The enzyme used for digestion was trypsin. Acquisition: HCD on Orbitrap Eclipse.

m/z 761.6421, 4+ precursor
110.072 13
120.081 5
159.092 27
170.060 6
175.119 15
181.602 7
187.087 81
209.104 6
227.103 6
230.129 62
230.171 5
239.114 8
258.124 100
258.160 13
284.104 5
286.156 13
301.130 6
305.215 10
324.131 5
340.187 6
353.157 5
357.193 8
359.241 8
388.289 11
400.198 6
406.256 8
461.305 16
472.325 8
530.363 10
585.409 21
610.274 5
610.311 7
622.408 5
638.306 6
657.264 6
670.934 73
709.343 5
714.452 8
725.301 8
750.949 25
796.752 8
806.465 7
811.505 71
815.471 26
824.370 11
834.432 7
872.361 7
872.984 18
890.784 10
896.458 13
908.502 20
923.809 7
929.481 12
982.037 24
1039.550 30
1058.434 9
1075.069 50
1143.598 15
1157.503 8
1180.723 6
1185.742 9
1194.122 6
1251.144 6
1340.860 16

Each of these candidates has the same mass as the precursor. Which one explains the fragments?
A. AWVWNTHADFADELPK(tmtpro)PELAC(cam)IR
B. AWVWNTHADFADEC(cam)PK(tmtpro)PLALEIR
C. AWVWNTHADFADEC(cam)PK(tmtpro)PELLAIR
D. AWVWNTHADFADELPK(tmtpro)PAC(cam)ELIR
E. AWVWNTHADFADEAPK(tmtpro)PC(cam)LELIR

C (AWVWNTHADFADEC(cam)PK(tmtpro)PELLAIR). Per candidate, the matched b and y ions number 16 for A, 22 for B, 25 for C, 16 for D and 16 for E.

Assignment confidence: confident
Labelled peaks:
imm H	110.07
imm F	120.08
imm W	159.09
y1	175.12
internal HA	209.10
internal PE	227.10
a2	230.13
internal TH	239.11
b2	258.12
internal WV-CO	258.16
internal WV	286.16
internal WN	301.13
cleaved tag	305.22
internal HAD	324.13
internal PEL	340.19
internal NTH	353.16
b3	357.19
y3	359.24
internal VWN	400.20
y7++	406.26
y4	472.33
internal PK(tmtpro)	530.36
y5	585.41
y8++	622.41
y9++	670.93
y6	714.45
y10++	750.95
y11-H2O++	806.47
y7	811.51
y11++	815.47
y19+++	834.43
y12++	872.98
y20+++	896.46
y13++	908.50
y21+++	929.48
y14++	982.04
y15++	1039.55
y16++	1075.07
y17++	1143.60
y18++	1194.12
y19++	1251.14
y9	1340.86